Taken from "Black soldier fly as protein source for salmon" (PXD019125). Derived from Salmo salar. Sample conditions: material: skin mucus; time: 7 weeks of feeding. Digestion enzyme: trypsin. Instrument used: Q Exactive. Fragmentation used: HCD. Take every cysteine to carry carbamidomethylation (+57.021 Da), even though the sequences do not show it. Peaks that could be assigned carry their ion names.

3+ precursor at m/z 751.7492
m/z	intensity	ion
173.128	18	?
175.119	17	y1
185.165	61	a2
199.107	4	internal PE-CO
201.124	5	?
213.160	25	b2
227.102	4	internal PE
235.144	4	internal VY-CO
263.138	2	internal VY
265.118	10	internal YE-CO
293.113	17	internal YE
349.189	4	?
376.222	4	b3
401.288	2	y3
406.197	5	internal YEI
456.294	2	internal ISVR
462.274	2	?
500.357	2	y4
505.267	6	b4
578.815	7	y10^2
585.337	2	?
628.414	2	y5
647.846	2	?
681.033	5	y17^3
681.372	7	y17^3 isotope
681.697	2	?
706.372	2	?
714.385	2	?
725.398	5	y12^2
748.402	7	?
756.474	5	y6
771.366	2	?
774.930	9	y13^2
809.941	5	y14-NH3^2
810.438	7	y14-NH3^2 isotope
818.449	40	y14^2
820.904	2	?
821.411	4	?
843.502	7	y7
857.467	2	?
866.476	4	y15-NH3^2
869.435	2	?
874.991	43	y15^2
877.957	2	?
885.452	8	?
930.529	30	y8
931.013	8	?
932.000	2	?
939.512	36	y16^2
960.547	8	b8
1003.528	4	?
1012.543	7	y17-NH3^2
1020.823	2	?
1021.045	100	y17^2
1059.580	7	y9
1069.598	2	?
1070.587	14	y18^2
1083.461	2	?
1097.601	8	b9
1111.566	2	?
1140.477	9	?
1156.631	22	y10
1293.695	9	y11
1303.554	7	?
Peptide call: LVYEISVRHPESSQQVILR
Estimated confidence: 99%
Modifications: none | Monoisotopic mass: 2252.2277 Da | Error: -0.9 ppm | Explained intensity: 84% | Bonds covered: 17 of 18 | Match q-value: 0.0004 | Precursor neutral mass: 2252.226 Da | Residues whose order the peaks leave open: none
Probable co-eluting peptide: TVYGGGCSEMLMAK (2+, m/z 752.34): b2 201.124, y3 349.189, y4 462.274, y10 1083.461, y11 1140.477, y12 1303.554